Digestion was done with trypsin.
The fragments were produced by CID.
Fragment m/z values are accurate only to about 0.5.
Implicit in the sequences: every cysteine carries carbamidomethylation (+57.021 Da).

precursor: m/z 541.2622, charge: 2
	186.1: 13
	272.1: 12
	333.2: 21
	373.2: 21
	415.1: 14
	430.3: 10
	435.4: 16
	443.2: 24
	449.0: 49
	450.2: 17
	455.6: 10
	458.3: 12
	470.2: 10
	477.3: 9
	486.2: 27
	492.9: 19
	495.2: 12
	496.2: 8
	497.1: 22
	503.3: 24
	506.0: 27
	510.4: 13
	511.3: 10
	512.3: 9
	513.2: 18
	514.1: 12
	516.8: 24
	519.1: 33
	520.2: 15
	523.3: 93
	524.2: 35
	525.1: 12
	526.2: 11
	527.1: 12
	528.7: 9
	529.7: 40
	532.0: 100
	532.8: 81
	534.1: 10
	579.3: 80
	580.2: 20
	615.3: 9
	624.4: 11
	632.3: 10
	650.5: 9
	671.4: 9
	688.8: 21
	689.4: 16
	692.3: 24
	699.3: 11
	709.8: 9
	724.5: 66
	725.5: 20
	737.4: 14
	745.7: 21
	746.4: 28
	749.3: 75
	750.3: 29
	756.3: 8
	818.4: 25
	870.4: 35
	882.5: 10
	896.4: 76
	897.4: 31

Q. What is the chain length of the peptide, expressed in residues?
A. A total of 10 residues.

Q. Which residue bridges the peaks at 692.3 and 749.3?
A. The gap is 57.0, which matches glycine (G), residue mass 57.0.

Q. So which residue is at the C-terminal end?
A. Lysine (K)

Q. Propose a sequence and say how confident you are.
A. ANFGIEDSTK
Probability: 0.99

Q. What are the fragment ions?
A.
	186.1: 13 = b2
	272.1: 12 = unknown
	333.2: 21 = b3
	373.2: 21 = b4-NH3
	415.1: 14 = unknown
	430.3: 10 = unknown
	435.4: 16 = unknown
	443.2: 24 = unknown
	449.0: 49 = y8^2
	450.2: 17 = y4
	455.6: 10 = unknown
	458.3: 12 = unknown
	470.2: 10 = unknown
	477.3: 9 = unknown
	486.2: 27 = b5-NH3
	492.9: 19 = unknown
	495.2: 12 = unknown
	496.2: 8 = unknown
	497.1: 22 = unknown
	503.3: 24 = b5
	506.0: 27 = unknown
	510.4: 13 = unknown
	511.3: 10 = unknown
	512.3: 9 = unknown
	513.2: 18 = unknown
	514.1: 12 = unknown
	516.8: 24 = unknown
	519.1: 33 = unknown
	520.2: 15 = unknown
	523.3: 93 = unknown
	524.2: 35 = unknown
	525.1: 12 = unknown
	526.2: 11 = unknown
	527.1: 12 = unknown
	528.7: 9 = unknown
	529.7: 40 = unknown
	532.0: 100 = prec-H2O^2
	532.8: 81 = unknown
	534.1: 10 = unknown
	579.3: 80 = y5
	580.2: 20 = y5 isotope
	615.3: 9 = unknown
	624.4: 11 = unknown
	632.3: 10 = b6
	650.5: 9 = unknown
	671.4: 9 = unknown
	688.8: 21 = unknown
	689.4: 16 = unknown
	692.3: 24 = y6
	699.3: 11 = unknown
	709.8: 9 = unknown
	724.5: 66 = unknown
	725.5: 20 = unknown
	737.4: 14 = unknown
	745.7: 21 = unknown
	746.4: 28 = unknown
	749.3: 75 = y7
	750.3: 29 = y7 isotope
	756.3: 8 = unknown
	818.4: 25 = unknown
	870.4: 35 = unknown
	882.5: 10 = unknown
	896.4: 76 = y8
	897.4: 31 = y8 isotope

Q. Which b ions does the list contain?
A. b2, b3, b5 and b6.